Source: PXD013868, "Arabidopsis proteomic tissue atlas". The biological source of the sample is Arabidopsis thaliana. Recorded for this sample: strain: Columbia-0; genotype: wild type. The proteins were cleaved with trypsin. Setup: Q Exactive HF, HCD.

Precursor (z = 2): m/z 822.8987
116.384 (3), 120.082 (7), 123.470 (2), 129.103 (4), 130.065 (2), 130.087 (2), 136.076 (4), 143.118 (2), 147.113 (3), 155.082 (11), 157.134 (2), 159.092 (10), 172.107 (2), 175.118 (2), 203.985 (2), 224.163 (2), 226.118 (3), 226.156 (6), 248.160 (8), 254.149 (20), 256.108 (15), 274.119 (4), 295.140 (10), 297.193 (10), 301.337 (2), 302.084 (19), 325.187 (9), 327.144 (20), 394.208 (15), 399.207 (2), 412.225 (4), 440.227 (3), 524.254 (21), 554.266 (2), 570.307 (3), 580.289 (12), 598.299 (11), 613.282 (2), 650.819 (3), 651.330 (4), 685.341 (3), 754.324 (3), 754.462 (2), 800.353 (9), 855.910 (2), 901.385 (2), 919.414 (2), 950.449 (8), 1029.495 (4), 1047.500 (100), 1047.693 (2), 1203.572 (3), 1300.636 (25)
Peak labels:
147.113 y1 +K
248.160 y2 +T
754.324 y6
950.449 y8 +PV
1047.500 y9 +P
524.254 y9(2+)
1300.636 y12 +PGV
650.819 y12(2+)
274.119 b2 +WS
598.299 b6
129.103 y1-H2O
130.087 y1-NH3
1029.495 y9-H2O
256.108 b2-H2O
327.144 b3-H2O
580.289 b6-H2O
570.307 a6
155.082 internal PG
226.118 internal APG
254.149 internal PGV
325.187 internal APGV
120.082 imm. F
159.092 imm. W
Candidates, best first:
1. WSAPGVPPVFDEDTK | confident
Formula: C76H109N17O24
Calculated monoisotopic mass: 1643.7831 Da
Error: -0.2 ppm
Intensity explained: 71%
Bonds covered: 7 of 14
Order not fixed by the main ion series: W1-S2, P4-V6, P8-V9, F10-D13